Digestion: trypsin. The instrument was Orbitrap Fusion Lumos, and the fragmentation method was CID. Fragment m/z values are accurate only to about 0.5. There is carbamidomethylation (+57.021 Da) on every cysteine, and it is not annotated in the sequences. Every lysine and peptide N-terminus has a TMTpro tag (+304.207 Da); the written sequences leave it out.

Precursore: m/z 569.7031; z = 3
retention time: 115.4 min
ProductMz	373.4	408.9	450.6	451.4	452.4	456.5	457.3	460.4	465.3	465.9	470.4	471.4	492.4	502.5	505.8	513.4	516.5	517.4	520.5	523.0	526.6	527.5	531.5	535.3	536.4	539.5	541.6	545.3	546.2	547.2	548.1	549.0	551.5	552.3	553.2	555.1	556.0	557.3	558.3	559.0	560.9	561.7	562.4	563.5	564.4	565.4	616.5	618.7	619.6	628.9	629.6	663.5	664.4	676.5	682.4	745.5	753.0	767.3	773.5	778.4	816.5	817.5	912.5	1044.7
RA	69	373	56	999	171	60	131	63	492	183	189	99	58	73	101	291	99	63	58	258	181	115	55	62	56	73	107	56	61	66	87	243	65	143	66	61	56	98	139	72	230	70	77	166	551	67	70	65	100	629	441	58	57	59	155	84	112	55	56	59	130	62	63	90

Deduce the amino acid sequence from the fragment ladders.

The precursor has m/z 569.7031 and charge 3+, which gives a neutral mass of 1706.087 Da.

Stepping through the y ions from the C-terminus, beginning from water plus a proton (19.018):
y1 451.4: +432.4 = K(+304.21)
y2 564.4: +113.0 = L/I
y3 663.5: +99.1 = V
y4 778.4: +114.9 = D
From the final y ion to the full peptide (MH+): 928.7 = a stretch of undetermined residues

b ladder (N-terminus first), start = proton (1.007):
b 616.5: +615.5 = a stretch of undetermined residues
b 745.5: +129.0 = E
b 816.5: +71.0 = A
b 1044.7: +228.2 = maybe D + L/I, or E + V, or M + P, or N + N; order not shown
What is left from the last b ion to MH+ less water: 644.4 = a stretch of undetermined residues

Joining the ladders at b 816.5 and y 778.4: 113.2 = L/I

Putting the steps together: [615.5]EALDVLK. This is not a full sequence. Each L may be isoleucine.

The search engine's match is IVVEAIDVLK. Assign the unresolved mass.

Gap 615.5 -> (tmtpro)-IVV (615.428)
Its calculated mass is 1706.084 Da, and the precursor gives 1706.087.

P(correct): 0.99
What each peak is:
408.9 → b5^2
451.4 → y1
452.4 → y1 isotope
465.3 → b6^2
523.0 → b7^2
563.5 → b8-H2O^2
564.4 → y2
565.4 → y2 isotope
616.5 → b3
628.9 → b9^2
663.5 → y3
745.5 → b4
778.4 → y4
816.5 → b5
817.5 → b5 isotope
1044.7 → b7